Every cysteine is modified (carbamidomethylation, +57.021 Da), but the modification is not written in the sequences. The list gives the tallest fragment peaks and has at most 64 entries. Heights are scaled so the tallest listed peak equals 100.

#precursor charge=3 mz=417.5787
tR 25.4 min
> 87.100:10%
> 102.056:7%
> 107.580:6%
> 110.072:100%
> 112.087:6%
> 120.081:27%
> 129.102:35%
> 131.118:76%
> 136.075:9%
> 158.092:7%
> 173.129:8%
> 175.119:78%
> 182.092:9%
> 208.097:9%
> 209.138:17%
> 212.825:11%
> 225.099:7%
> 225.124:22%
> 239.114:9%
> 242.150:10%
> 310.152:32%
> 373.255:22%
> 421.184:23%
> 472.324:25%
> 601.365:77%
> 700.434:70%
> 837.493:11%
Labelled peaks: {"y1": 175.119, "y3": 373.255, "y4": 472.324, "y5": 601.365, "y6": 700.434, "y7": 837.493, "b2": 242.150, "y1-NH3": 158.092, "b2-NH3": 225.124, "int(TH)": 239.114, "int(ATH)": 310.152, "E immonium": 102.056, "H immonium": 110.072, "R-NH3 immonium": 112.087}
Proposed peptides:
1. LQATHVEVVVR, probability 0.99
Modifications: none
Chemical formula: C55H95N17O16
Calculated mass: 1249.7143 Da
Mass error: +0.0 ppm
Intensity explained: 66%
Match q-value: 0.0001
Precursor neutral mass: 1249.714 Da

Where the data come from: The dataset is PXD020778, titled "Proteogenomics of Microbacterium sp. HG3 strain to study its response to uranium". Source organism: Microbacterium sp. Sample conditions: strain: HG3. Protein digestion was performed with trypsin. Run on Q Exactive HF.